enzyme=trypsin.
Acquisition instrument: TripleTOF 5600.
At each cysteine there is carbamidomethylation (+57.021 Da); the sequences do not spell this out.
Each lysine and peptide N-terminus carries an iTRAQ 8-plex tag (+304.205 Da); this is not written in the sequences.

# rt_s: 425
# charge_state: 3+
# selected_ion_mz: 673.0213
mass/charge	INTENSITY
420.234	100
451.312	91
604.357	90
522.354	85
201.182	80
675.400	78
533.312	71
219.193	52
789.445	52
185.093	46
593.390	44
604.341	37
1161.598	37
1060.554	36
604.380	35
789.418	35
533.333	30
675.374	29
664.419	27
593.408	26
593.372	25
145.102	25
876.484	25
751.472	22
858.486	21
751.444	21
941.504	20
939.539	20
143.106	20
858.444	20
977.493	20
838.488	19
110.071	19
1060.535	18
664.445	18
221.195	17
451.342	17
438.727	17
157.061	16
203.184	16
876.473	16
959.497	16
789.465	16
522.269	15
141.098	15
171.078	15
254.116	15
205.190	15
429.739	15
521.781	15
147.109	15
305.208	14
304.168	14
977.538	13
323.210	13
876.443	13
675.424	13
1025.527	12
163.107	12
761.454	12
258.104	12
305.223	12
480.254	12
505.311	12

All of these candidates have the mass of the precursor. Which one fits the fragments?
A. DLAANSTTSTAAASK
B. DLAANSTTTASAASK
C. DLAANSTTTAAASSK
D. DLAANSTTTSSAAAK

Answer: D
Per candidate, the matched b and y ions number 10 for A, 10 for B, 10 for C and 14 for D.

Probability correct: 99%
Fragment ions:
* 420.234 = b1
* 451.312 = y1
* 522.354 = y2
* 533.333 = b2
* 593.390 = y3
* 604.357 = b3
* 664.419 = y4
* 675.400 = b4
* 751.472 = y5
* 789.445 = b5
* 838.488 = y6
* 876.473 = b6
* 939.539 = y7
* 959.497 = b7-H2O
* 977.538 = b7
* 1060.554 = b8-H2O
* 1161.598 = b9-H2O